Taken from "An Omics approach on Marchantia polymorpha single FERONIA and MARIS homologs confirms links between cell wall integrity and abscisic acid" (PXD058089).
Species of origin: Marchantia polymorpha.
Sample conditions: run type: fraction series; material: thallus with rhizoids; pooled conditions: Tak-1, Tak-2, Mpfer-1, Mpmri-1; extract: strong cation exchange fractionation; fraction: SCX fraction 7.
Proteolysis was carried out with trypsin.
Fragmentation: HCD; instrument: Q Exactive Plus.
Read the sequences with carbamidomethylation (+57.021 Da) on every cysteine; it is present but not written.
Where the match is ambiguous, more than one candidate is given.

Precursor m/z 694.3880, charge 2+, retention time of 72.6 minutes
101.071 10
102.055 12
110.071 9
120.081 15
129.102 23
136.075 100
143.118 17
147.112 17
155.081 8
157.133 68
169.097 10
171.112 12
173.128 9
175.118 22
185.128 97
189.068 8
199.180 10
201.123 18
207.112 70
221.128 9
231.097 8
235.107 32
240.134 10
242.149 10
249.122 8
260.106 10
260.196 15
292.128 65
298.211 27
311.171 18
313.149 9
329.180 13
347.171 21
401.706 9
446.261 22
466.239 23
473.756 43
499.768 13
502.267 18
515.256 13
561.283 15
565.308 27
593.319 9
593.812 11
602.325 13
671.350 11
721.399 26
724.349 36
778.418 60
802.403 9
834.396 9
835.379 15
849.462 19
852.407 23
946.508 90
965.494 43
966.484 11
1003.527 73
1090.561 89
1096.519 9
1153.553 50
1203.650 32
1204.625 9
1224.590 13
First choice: AILSGPAGGVVGYAR - very high, 99%
Elemental formula: C62H102N18O18; Cleavages seen: 10 of 14; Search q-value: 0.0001; Measured neutral mass: 1386.761 Da; Stretches of unproven order: A1-I2, G9-V10, G12-A14
Annotated peaks: 136.075 -> immonium Y | 155.081 -> internal-GP | 157.133 -> a2 | 169.097 -> internal-PA | 173.128 -> internal-LS-CO | 175.118 -> y1 | 185.128 -> b2 | 201.123 -> internal-LS | 298.211 -> b3 | 313.149 -> internal-SGPA | 466.239 -> y4 | 473.756 -> y10^2 | 502.267 -> y11^2 | 565.308 -> y5 | 593.319 -> y13-H2O^2 | 593.812 -> y13-NH3^2 | 602.325 -> y13^2 | 721.399 -> y7 | 778.418 -> y8 | 849.462 -> y9 | 946.508 -> y10 | 1003.527 -> y11 | 1090.561 -> y12 | 1203.650 -> y13
Likely also present: YAGMLQYDGELK/2 at m/z 694.33, with 147.112 -> y1 | 235.107 -> b2 | 260.196 -> y2 | 292.128 -> b3 | 446.261 -> y4 | 561.283 -> y5 | 724.349 -> y6 | 852.407 -> y7 | 965.494 -> y8 | 1153.553 -> y10 | 1224.590 -> y11